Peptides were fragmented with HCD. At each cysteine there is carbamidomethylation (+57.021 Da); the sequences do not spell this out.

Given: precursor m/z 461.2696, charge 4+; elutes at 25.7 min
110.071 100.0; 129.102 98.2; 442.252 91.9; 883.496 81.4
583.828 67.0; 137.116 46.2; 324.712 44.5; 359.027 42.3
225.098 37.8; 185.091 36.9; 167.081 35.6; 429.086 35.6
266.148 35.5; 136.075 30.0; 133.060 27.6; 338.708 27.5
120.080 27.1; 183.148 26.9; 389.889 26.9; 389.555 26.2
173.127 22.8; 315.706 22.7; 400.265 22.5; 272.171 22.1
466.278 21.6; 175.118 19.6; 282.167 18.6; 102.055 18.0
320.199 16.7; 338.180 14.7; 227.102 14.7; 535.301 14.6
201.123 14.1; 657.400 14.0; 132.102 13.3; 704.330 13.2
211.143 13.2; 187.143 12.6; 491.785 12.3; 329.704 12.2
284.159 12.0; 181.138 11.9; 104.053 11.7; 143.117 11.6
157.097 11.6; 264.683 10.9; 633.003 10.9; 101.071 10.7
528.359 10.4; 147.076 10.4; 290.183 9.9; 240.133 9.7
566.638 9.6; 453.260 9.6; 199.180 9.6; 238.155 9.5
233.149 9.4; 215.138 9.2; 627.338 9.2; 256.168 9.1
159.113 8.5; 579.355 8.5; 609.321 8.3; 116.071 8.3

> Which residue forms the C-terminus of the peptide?
It is arginine (R).

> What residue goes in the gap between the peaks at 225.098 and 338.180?
Gap 113.082: leucine or isoleucine (L/I), residue mass 113.084.

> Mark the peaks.
imm(E) = 102.055, imm(H) = 110.071, internal-PS-CO = 157.097, internal-PS-H2O = 167.081, internal-SL-CO = 173.127, y1+ = 175.118, internal-PL-CO = 183.148, internal-PS = 185.091, internal-SL = 201.123, internal-PL = 211.143, b2+ = 225.098, internal-PE = 227.102, y4-NH3++ = 256.168, y4++ = 264.683, internal-PSV-H2O = 266.148, y2+ = 272.171, b5++ = 282.167, internal-PSV = 284.159, y5-H2O++ = 320.199, b6-H2O++ = 329.704, b3+ = 338.180, b6++ = 338.708, y10+++ = 389.555, y10+++ isotope = 389.889, y3+ = 400.265, y7++ = 442.252, b4+ = 466.278, y8++ = 491.785, y4+ = 528.359, y9++ = 535.301, y10++ = 583.828, y5+ = 657.400, y7+ = 883.496

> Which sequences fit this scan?
HSLKPLPSVPEEKKPR (prob. 99%)

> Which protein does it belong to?
Serine/threonine-protein kinase PAK 2 (PAK2, Q13177), residues 35 to 50.